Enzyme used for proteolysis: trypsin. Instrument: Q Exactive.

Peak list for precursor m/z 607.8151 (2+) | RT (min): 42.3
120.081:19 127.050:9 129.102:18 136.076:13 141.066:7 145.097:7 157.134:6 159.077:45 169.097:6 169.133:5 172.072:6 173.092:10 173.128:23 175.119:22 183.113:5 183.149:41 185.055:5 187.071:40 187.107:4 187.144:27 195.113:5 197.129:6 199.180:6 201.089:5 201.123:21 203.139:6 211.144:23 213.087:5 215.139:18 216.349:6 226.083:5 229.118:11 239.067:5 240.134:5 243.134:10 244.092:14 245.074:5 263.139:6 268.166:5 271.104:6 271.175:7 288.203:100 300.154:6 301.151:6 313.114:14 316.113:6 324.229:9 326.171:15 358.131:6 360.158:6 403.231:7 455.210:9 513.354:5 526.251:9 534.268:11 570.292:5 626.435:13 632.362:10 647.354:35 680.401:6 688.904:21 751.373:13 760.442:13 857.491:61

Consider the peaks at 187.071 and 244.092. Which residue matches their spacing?
With a residue mass of 57.021, glycine (G) matches the gap of 57.021.

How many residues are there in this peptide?
A total of 11 residues.

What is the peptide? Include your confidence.
DAGNPILMDLR
Confidence: high, 99%

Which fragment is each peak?
175.119 y1
288.203 y2
403.231 y3
534.268 y4
647.354 y5
760.442 y6
857.491 y7
187.071 b2
244.092 b3
358.131 b4
271.175 y2-NH3
226.083 b3-H2O
159.077 a2
172.072 int. GN
183.149 int. PI-CO
201.123 int. DL-CO
211.144 int. PI
229.118 int. DL
324.229 int. PIL
360.158 int. LMD
570.292 int. PILMD

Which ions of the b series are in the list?
b2, b3 and b4.

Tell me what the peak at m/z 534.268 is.
m/z 534.268 is assigned as y4, that is, the last 4 residues (MDLR), charge 1+.

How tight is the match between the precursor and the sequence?
Theoretical m/z = 607.8135, thus error = +2.6 ppm.